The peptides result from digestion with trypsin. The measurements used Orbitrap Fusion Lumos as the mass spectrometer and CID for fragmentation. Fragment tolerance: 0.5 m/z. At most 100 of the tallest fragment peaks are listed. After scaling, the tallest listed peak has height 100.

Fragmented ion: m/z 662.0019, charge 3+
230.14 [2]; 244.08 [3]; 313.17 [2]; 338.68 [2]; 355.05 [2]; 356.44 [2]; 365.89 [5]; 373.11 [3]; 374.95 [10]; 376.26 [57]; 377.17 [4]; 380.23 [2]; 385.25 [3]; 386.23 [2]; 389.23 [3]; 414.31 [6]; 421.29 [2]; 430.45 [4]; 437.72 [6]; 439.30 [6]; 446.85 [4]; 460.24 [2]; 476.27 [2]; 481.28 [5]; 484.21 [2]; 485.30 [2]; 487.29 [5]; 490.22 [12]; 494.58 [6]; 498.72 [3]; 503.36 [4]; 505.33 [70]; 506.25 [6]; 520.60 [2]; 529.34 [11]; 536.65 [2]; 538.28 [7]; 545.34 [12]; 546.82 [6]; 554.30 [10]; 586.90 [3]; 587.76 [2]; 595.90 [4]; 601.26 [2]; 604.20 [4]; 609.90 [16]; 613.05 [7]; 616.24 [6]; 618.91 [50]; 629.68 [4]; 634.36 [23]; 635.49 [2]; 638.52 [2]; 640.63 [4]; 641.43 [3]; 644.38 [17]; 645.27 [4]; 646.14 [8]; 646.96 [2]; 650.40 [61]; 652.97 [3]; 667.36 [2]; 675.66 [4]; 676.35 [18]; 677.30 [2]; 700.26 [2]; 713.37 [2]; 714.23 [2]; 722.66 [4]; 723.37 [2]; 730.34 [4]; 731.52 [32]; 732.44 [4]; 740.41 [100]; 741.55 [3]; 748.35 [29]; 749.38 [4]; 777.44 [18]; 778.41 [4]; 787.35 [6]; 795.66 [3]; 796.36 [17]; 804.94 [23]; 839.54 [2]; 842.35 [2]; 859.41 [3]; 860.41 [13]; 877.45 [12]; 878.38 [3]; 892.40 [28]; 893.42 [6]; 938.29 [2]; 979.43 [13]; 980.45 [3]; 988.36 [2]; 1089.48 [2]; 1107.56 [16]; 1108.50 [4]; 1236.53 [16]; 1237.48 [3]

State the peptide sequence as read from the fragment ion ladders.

The uncharged mass of the precursor at m/z 662.0019 (3+) is 1982.984 Da.

With water plus a proton (19.018) as the starting point, the y ladder from the C-terminus reads:
y1 376.26: +357.24 = K(+229.16)
y2 505.33: +129.07 = E
y3 634.36: +129.03 = E
y4 748.35: +113.99 = N
y5 877.45: +129.10 = E
The whole peptide (MH+) lies 1106.54 above the last y ion, matching a gap, not read here

b ladder from the N-terminus, baseline proton = 1.007:
b2 414.31: +413.30 = a gap, perhaps A + L/I, or P + S, after taking off the terminal +229.16
b3 529.34: +115.03 = D
b4 676.35: +147.01 = F
b5 777.44: +101.09 = T
b6 892.40: +114.96 = D
b7 979.43: +87.03 = S
b8 1107.56: +128.13 = Q
b9 1236.53: +128.97 = E

Combined: <413.30>DFTDSQENEEK[+229.1629]. These steps give only the mass of each gap.

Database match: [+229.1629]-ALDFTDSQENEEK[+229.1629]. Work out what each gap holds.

Gap 413.30 -> [+229.1629]-AL (413.284)
The peptide's calculated mass is 1982.984 Da.

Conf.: 99%
Fragment annotation:
y1	376.26
y2	505.33
y3	634.36
y4	748.35
y4 2+	374.95
y5	877.45
y6 2+	503.36
y7 2+	546.82
y12 2+	842.35
b2	414.31
b3	529.34
b4	676.35
b5	777.44
b6	892.40
b7	979.43
b7 2+	490.22
b8	1107.56
b8 2+	554.30
b9	1236.53
b9 2+	618.91
b11 2+	740.41
b12 2+	804.94
y2-H2O	487.29
y4-H2O	730.34
y5-H2O	859.41
y5-NH3	860.41
b8-H2O 2+	545.34
b9-H2O 2+	609.90
b11-H2O 2+	731.52
b12-H2O 2+ or b12-NH3 2+	796.36
y1 M+1	377.17
y2 M+1	506.25
y3 M+1	635.49
b4 M+1	677.30
y4 M+1	749.38
b5 M+1	778.41
y5 M+1	878.38
b6 M+1	893.42
b7 M+1	980.45
b8 M+1	1108.50
b9 M+1	1237.48